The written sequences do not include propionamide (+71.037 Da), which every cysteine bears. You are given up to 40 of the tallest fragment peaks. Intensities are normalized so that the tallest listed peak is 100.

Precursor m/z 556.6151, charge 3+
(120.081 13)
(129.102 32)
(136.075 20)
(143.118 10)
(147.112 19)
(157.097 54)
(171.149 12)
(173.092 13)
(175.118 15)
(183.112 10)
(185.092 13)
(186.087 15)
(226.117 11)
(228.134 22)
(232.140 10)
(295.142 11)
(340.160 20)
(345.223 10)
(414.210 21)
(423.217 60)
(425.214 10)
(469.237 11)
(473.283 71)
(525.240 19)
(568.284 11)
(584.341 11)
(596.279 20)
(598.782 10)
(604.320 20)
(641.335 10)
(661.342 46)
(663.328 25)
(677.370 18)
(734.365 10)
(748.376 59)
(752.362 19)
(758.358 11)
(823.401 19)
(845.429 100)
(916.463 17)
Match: VGAPGGQGQAPSGMGALGR
Confidence: almost certain
Mods: none | Monoisotopic mass: 1666.8209 Da | Bond coverage: 11 of 18 | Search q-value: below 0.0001 | Protein: Solute carrier family 22 member 18 (SLC22A18, F1MWZ2) | Organism: Bos taurus | Order not fixed by the main ion series: V1-G2, P4-Q9, G15-A16
Ions assigned:
* 175.118 = y1
* 232.140 = y2
* 345.223 = y3
* 473.283 = y5
* 604.320 = y6
* 661.342 = y7
* 748.376 = y8
* 845.429 = y9
* 423.217 = y9++
* 916.463 = y10
* 157.097 = b2
* 228.134 = b3
* 752.362 = b9
* 823.401 = b10
* 414.210 = y9-H2O++
* 663.328 = y15-H2O++
* 734.365 = b9-H2O
* 129.102 = a2
* 185.092 = internal PS
* 186.087 = internal GQ
* 226.117 = internal GAP
* 340.160 = internal PGGQ
* 525.240 = internal PGGQGQ

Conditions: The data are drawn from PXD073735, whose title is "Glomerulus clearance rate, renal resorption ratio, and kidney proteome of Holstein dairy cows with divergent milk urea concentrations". This sample is of Bos taurus origin. Sample conditions: strain: German Holstein; material: kidney cortex and medulla; medium: total mixed ration, 15% crude protein. Proteins were subjected to digestion with trypsin. The mass spectrometer was Q Exactive HF.